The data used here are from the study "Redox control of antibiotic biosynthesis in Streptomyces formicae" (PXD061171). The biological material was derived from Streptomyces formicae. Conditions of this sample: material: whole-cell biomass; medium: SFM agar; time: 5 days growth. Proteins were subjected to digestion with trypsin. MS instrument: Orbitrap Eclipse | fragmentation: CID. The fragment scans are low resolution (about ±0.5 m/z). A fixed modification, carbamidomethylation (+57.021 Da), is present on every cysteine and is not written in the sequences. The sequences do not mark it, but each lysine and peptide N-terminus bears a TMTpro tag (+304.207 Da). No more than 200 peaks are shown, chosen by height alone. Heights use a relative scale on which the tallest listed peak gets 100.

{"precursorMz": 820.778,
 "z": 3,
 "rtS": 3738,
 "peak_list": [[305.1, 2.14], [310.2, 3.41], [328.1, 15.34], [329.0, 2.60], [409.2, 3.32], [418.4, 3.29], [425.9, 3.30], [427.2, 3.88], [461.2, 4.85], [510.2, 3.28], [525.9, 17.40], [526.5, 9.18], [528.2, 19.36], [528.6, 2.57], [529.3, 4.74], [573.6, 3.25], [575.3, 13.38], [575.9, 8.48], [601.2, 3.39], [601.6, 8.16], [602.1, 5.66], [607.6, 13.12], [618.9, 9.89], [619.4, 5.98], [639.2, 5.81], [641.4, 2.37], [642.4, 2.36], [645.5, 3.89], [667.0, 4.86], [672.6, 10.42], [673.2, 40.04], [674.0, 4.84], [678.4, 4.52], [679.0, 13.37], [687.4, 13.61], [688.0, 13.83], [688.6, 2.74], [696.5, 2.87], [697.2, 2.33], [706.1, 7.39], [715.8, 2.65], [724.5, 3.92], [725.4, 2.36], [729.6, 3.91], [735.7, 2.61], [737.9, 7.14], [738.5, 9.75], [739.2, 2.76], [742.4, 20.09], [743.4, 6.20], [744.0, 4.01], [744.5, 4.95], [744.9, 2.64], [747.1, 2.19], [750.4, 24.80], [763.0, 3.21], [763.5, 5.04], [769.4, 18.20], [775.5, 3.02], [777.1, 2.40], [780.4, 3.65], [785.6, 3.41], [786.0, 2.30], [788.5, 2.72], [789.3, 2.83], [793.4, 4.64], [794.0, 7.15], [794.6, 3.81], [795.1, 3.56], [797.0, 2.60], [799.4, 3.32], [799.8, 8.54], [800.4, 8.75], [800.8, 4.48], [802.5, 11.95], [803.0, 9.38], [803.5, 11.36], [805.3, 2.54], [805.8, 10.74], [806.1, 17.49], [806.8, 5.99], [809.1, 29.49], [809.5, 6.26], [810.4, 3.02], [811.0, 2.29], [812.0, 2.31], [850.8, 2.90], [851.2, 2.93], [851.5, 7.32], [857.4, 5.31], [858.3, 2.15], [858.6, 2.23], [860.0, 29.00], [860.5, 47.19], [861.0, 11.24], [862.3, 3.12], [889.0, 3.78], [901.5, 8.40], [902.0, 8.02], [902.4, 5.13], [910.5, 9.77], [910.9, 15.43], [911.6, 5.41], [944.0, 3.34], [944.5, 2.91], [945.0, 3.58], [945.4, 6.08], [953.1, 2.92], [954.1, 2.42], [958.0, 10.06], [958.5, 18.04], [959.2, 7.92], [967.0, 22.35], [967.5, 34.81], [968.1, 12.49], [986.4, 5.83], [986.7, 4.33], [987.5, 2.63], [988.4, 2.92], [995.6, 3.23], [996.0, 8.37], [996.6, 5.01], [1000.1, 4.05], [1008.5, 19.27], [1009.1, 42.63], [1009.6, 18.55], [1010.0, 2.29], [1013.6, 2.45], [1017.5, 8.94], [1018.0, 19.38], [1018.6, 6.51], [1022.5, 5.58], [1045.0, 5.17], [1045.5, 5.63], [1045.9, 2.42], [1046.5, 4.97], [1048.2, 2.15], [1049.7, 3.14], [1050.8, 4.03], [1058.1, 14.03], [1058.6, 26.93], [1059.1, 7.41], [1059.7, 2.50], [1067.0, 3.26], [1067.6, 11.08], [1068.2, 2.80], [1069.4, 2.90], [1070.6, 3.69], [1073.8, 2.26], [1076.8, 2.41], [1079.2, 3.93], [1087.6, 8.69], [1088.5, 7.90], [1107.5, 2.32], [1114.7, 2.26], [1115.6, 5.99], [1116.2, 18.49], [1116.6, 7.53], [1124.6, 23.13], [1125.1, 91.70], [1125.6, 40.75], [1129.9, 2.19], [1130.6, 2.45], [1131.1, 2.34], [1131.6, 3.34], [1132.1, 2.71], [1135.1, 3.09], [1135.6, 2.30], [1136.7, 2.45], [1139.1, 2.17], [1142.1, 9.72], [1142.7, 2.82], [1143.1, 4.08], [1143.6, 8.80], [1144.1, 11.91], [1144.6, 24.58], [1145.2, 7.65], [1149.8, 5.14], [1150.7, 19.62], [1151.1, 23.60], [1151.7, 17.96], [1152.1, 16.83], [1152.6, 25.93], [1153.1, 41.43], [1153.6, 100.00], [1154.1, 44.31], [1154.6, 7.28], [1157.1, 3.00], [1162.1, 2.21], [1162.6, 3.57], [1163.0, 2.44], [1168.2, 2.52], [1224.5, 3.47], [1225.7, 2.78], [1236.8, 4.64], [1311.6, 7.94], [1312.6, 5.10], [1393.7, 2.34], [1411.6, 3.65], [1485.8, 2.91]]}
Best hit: LKAEVSHTEDTITVDGH (99%)
Modified residues: only the fixed ones | Molecular formula: C94[13C]14H176N24[15N]4O36 | Monoisotopic mass: 2459.3153 Da | Cleavages seen: 15 of 16 | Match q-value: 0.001 | Species: Streptomyces formicae | Termini: one end was not made by the enzyme | Order not shown by the fragments: A3-E4
Fragment annotation: y3 (328.1), y4 (427.2), y5 (528.2), y6 (641.4), y7 (742.4), y8 (857.4), y9 (986.4), y10 (1087.6), y11 (1224.5), y12 (1311.6), y15 2+ (806.1), b1 (418.4), b4 2+ (525.9), b5 (1149.8), b5 2+ (575.3), b6 (1236.8), b6 2+ (618.9), b7 2+ (687.4), b9 2+ (802.5), b10 2+ (860.0), b11 2+ (910.9), b11 3+ (607.6), b12 2+ (967.5), b13 2+ (1018.0), b15 2+ (1125.1), b15 3+ (750.4), b16 2+ (1153.6), b16 3+ (769.4), b11-H2O 2+ (901.5), b13-H2O 2+ (1008.5), b14-H2O 2+ (1058.1), b16-H2O 2+ (1144.1), y7 M+1 (743.4), y8 M+1 (858.3), y11 M+1 (1225.7), y12 M+1 (1312.6)